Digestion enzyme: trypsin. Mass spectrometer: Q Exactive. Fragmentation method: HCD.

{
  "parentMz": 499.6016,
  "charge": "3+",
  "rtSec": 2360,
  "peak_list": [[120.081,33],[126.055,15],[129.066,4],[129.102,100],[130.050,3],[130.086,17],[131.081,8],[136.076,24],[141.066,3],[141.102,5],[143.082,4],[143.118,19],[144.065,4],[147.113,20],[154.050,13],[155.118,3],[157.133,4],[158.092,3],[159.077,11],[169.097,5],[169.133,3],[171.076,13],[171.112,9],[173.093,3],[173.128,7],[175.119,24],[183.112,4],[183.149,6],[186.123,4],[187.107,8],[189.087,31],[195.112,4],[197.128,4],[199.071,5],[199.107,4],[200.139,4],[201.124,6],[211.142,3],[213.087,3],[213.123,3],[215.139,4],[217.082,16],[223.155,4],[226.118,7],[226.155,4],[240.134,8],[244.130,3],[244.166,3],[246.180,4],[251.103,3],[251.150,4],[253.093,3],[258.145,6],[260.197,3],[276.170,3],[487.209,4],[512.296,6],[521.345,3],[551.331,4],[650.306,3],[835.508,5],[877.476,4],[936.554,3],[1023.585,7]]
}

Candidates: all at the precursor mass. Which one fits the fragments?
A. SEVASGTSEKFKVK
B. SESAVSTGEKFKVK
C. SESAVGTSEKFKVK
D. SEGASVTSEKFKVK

Option B: SESAVSTGEKFKVK.

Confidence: 0.99
Annotation: 147.113 [y1], 246.180 [y2], 521.345 [y4], 835.508 [y7], 936.554 [y8], 1023.585 [y9], 512.296 [y9(2+)], 217.082 [b2], 129.102 [y1-18], 130.086 [y1-17], 199.071 [b2-18], 189.087 [a2], 240.134 [int. SAV-18], 258.145 [int. SAV], 120.081 [immonium F]